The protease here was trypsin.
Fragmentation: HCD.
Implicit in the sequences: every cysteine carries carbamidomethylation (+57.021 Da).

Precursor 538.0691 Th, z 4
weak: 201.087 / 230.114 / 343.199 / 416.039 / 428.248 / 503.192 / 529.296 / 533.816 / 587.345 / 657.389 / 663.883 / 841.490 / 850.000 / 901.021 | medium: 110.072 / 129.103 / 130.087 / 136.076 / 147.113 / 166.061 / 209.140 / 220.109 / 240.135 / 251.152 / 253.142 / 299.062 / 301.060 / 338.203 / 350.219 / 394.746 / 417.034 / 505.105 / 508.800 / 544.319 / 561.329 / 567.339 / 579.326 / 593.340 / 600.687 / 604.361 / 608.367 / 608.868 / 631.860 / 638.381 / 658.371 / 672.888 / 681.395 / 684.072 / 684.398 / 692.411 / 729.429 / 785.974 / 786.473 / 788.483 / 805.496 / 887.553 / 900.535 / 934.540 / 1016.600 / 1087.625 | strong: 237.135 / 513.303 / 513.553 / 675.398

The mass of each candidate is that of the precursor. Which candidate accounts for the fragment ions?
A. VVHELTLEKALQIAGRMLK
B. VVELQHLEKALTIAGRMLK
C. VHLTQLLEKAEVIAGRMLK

It's C: VHLTQLLEKAEVIAGRMLK. Looking at matched b and y ions, we get 9 for A, 8 for B and 29 for C.

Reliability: 0.99
What each peak is: 110.07 -> imm H, 129.10 -> y(1)-H2O, 130.09 -> y(1)-NH3, 147.11 -> y(1), 201.09 -> internal AE, 209.14 -> a(2), 230.11 -> internal TQ, 237.14 -> b(2), 251.15 -> internal HL, 338.20 -> y(6)++, 343.20 -> internal LTQ, 350.22 -> b(3), 394.75 -> y(7)++, 428.25 -> internal KAEV, 508.80 -> y(9)++, 513.30 -> y(18)++++, 513.55 -> y(18)++++ isotope, 533.82 -> precursor-NH3++++, 544.32 -> y(10)++, 567.34 -> b(10)++, 579.33 -> b(5), 600.69 -> y(16)+++, 604.36 -> y(5), 608.37 -> y(11)++, 608.87 -> y(11)++ isotope, 631.86 -> b(11)++, 638.38 -> y(17)+++, 658.37 -> y(6)-NH3, 663.88 -> y(12)-H2O++, 672.89 -> y(12)++, 675.40 -> y(6), 681.40 -> b(12)++, 684.07 -> y(18)+++, 692.41 -> b(6), 729.43 -> y(13)++, 785.97 -> y(14)++, 786.47 -> y(14)++ isotope, 788.48 -> y(7), 805.50 -> b(7), 841.49 -> y(15)-NH3++, 850.00 -> y(15)++, 887.55 -> y(8), 900.54 -> y(16)++, 934.54 -> b(8), 1016.60 -> y(9), 1087.63 -> y(10)